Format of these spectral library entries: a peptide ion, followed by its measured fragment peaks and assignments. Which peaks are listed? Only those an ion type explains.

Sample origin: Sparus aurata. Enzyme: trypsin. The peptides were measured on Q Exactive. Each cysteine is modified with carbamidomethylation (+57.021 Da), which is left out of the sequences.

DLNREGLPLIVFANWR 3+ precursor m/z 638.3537
```
143.117(78) = int GL-CO
158.091(77) = y1-NH3
159.091(219) = immonium W
171.112(69) = int GL
175.118(318) = y1
183.148(319) = int LP-CO
185.164(159) = int IV-CO
191.117(59) = int FA-CO
201.122(184) = a2
211.143(294) = int LP
213.158(73) = int IV
219.112(52) = int FA
228.133(50) = int LN
229.117(90) = b2
324.226(81) = int LPL
344.170(76) = y2-NH3
361.196(64) = y2
448.232(200) = b8++
458.212(58) = y3-NH3
475.238(180) = y3
504.774(73) = b9++
546.275(453) = y4
685.322(164) = b6
693.341(999) = y5
770.409(301) = a7
792.410(925) = y6
798.405(725) = b7
905.494(410) = y7
1008.541(725) = b9
1018.576(99) = y8
1093.634(155) = a10
1115.630(55) = y9
1121.624(205) = b10
```
How sure: 99%

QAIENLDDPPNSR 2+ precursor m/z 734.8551
```
102.054(17) = immonium E
172.106(64) = a2
175.117(38) = y1
182.090(57) = b2-H2O
183.074(18) = b2-NH3
200.102(117) = b2
200.137(13) = int NL-CO
212.100(14) = int PN
215.136(15) = int IE-CO
226.080(12) = int EN-H2O
228.133(19) = int NL
243.133(24) = int IE
244.091(27) = int EN
262.149(14) = y2
295.175(28) = b3-H2O
296.159(58) = b3-NH3
313.185(83) = b3
339.163(16) = int IEN-H2O
357.175(27) = int IEN
396.185(16) = int PPNS
424.216(23) = b4-H2O
425.199(13) = b4-NH3
442.225(11) = b4
473.244(30) = y4
538.259(13) = b5-H2O
539.243(29) = b5-NH3
552.285(20) = y5-H2O
553.269(35) = y5-NH3
570.296(999) = y5
652.328(40) = b6-NH3
685.325(31) = y6
725.844(34) = prec-H2O++
726.346(42) = prec-H2O++ iso1
766.365(19) = b7-H2O
800.349(54) = y7
881.395(79) = b8-H2O
913.431(26) = y8
1010.455(13) = y9-NH3
1027.475(52) = y9
1156.517(70) = y10
1269.599(29) = y11
```
How sure: 99%

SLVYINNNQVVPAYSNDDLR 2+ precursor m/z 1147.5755
```
169.097(54) = int PA
173.128(46) = a2
175.118(50) = y1
201.123(101) = b2
229.092(21) = int NN
263.138(23) = int VY
288.202(183) = y2
300.191(192) = b3
357.150(16) = int NNQ
391.196(17) = int YIN
403.228(32) = y3
435.258(32) = a4
445.242(30) = b4-H2O
456.218(18) = int INNN
463.254(72) = b4
471.193(28) = int NNNQ
518.256(18) = y4
576.337(26) = b5
632.298(22) = y5
719.328(82) = y6
882.396(52) = y7
901.438(22) = b8-NH3
953.428(23) = y8
1029.498(30) = b9-NH3
1032.471(18) = y9-H2O
1033.460(28) = y9-NH3
1046.521(29) = b9
1050.481(999) = y9
1128.559(31) = b10-NH3
1131.538(20) = y10-H2O
1145.586(19) = b10
1149.550(278) = y10
1248.619(108) = y11
1359.650(21) = y12-NH3
1376.671(47) = y12
1490.719(64) = y13
1604.758(75) = y14
1701.769(33) = y15-NH3
1718.803(178) = y15
1831.884(40) = y16
```
How sure: 99%

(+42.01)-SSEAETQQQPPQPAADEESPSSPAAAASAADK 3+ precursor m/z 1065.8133
```
226.117(98) = int QP
230.112(100) = int TQ
240.133(108) = int PAA
245.075(59) = int DE
254.112(103) = int SPS-H2O
257.123(151) = int QQ
262.138(129) = y2
272.123(47) = int SPS
302.133(49) = int AET
311.171(58) = int PAAA
323.170(401) = int QPP
328.112(219) = b3-H2O
333.175(87) = y3
341.144(82) = int ETQ-H2O
346.123(459) = b3
355.159(134) = int PAAD
358.170(150) = int TQQ
359.154(51) = int ETQ
374.117(62) = int DEE
382.208(68) = int PAAAA
385.181(86) = int QQQ
399.150(81) = b4-H2O
404.214(120) = y4
417.159(544) = b4
451.228(73) = int QQPP
469.239(46) = int PAAAAS
484.201(54) = int PAADE
486.228(102) = int TQQQ
491.241(209) = y5
518.207(74) = a5
528.191(81) = b5-H2O
546.202(332) = b5
562.281(177) = y6
572.285(150) = y13++
613.244(89) = int PAADEE
629.236(189) = b6-H2O
633.315(204) = y7
647.248(212) = b6
704.357(60) = y8
757.295(79) = b7-H2O
775.308(62) = b7
775.392(73) = y9
872.443(516) = y10
885.353(79) = b8-H2O
903.366(131) = b8
921.917(171) = y20++
959.468(168) = y11
1013.413(45) = b9-H2O
1031.421(243) = b9
1046.507(118) = y12
1073.992(147) = y23-H2O++
1082.998(999) = y23++
1125.548(51) = y13-H2O
1143.557(664) = y13
1212.584(46) = y14-H2O
1230.589(304) = y14
1359.630(61) = y15
1488.666(64) = y16
1489.667(68) = y16 iso1
1603.702(125) = y17
1674.743(105) = y18
1825.798(50) = y20-NH3
1842.819(158) = y20
```
How sure: 99%

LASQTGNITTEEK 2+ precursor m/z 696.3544
```
101.071(224) = immonium Q
102.055(67) = immonium E
129.102(168) = y1-H2O
130.086(112) = y1-NH3
131.081(44) = int AS-CO
147.112(188) = y1
157.133(703) = a2
159.076(114) = int AS
172.071(34) = int GN
185.127(794) = b2
188.102(36) = int SQ-CO
197.128(40) = int IT-H2O
198.086(72) = int SQ-H2O
212.102(39) = int QT-H2O
213.086(51) = int TE-H2O
215.138(48) = int IT
216.097(574) = int SQ
228.133(33) = int NI
230.112(87) = int QT
231.096(41) = int TE
254.148(36) = b3-H2O
258.143(170) = y2-H2O
259.091(39) = int EE
269.123(88) = int ASQ-H2O
272.159(122) = b3
273.118(44) = int TGN
276.154(268) = y2
287.133(46) = int ASQ
299.134(78) = int SQT-H2O
317.144(97) = int SQT
382.206(64) = b4-H2O
386.201(60) = int TGNI
387.184(145) = y3-H2O
388.182(37) = int ASQT
400.217(52) = b4
405.196(90) = y3
461.185(49) = int TTEE
483.254(34) = b5-H2O
488.234(43) = y4-H2O
501.263(43) = b5
506.243(347) = y4
551.769(184) = y10-H2O++
560.775(31) = y10++
589.280(51) = y5-H2O
595.285(211) = y11-H2O++
607.290(657) = y5
630.803(60) = y12-H2O++
720.373(212) = y6
834.414(173) = y7
873.420(34) = y8-H2O
891.436(852) = y8
974.474(87) = y9-H2O
975.462(51) = y9-NH3
992.484(999) = y9
1102.524(40) = y10-H2O
1103.513(156) = y10-NH3
1120.538(75) = y10
1189.552(48) = y11-H2O
1190.550(57) = y11-NH3
1207.573(282) = y11
1261.580(41) = y12-NH3
1278.609(101) = y12
```
How sure: 99%

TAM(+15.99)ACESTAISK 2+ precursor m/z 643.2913
```
101.107(45) = immonium K
102.055(131) = immonium E
129.102(565) = y1-H2O
130.086(287) = y1-NH3
133.043(171) = immonium C(cam)
145.097(728) = a2
147.112(406) = y1
155.081(152) = b2-H2O
171.076(66) = int ST-H2O
173.091(514) = b2
189.087(53) = int ST
191.084(418) = int AM(+15.99)-CO
201.122(52) = int IS
216.133(74) = y2-H2O
217.080(71) = int ES
219.079(347) = int AM(+15.99)
234.144(998) = y2
256.128(139) = b3-CH4SO
302.116(72) = b3-H2O
320.126(426) = b3
347.227(236) = y3
377.109(51) = int CES
379.108(104) = int M(+15.99)AC
391.163(120) = b4
418.264(196) = y4
448.209(123) = y8++
519.311(139) = y5
525.248(450) = y10-CH4SO++
557.246(240) = y10++
560.766(156) = y11-CH4SO++
592.765(65) = y11++
606.344(423) = y6
611.289(310) = prec-CH4SO++
735.384(466) = y7
749.254(62) = b7-H2O
895.414(999) = y8
966.451(872) = y9
1049.486(108) = y10-CH4SO
1113.480(195) = y10
```
How sure: 99%